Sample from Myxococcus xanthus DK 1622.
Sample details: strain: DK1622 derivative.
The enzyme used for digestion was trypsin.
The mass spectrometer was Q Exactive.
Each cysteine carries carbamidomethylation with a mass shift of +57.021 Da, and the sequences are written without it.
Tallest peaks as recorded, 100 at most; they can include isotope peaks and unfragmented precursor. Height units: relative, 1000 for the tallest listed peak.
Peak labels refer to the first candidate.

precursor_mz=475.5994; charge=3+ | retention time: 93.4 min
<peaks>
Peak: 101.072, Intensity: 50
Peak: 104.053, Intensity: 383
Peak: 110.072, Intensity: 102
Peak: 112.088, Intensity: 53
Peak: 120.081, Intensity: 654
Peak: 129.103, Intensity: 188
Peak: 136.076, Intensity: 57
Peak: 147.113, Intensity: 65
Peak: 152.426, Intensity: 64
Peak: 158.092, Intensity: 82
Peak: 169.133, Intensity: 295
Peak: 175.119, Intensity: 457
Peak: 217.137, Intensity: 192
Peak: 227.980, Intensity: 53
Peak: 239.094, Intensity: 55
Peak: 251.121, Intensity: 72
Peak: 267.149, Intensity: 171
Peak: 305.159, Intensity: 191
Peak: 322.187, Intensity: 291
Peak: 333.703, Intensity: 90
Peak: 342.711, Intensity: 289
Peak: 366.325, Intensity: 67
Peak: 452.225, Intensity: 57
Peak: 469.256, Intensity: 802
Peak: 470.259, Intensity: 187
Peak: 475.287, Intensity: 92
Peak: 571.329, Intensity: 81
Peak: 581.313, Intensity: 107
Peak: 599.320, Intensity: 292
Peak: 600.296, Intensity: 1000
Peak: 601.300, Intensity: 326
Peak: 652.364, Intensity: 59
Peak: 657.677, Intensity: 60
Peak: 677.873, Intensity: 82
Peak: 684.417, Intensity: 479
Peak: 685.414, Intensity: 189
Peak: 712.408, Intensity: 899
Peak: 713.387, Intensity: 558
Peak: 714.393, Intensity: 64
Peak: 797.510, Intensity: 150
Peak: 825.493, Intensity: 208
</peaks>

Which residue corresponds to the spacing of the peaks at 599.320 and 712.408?
Gap 113.088: leucine or isoleucine (L/I), residue mass 113.084.

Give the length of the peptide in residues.
Length: 13 residues.

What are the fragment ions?
175.119 (y1 +R), 322.187 (y2 +F), 469.256 (y3 +F), 600.296 (y4 +M), 713.387 (y5 +L), 599.320 (b7), 712.408 (b8 +L), 825.493 (b9 +L), 305.159 (y2-NH3), 452.225 (y3-NH3), 581.313 (b7-H2O), 101.072 (a2), 158.092 (a3), 571.329 (a7), 684.417 (a8), 104.053 (M immonium), 112.088 (R-NH3 immonium), 120.081 (F immonium), 470.259 (y3 isotope), 601.300 (y4 isotope), 714.393 (y5 isotope)

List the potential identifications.
AGGRLGSLLMFFR
Estimated confidence: 0.99

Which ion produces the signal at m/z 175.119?
That's y1 at m/z 175.119, in other words the last residue (R), charge 1+.

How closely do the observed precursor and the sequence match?
Error +0.4 ppm vs. calculated m/z 475.5992.

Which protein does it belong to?
Protein arginine N-methyltransferase domain-containing protein (MXAN_4412, Q1D440), residues 366 to 378.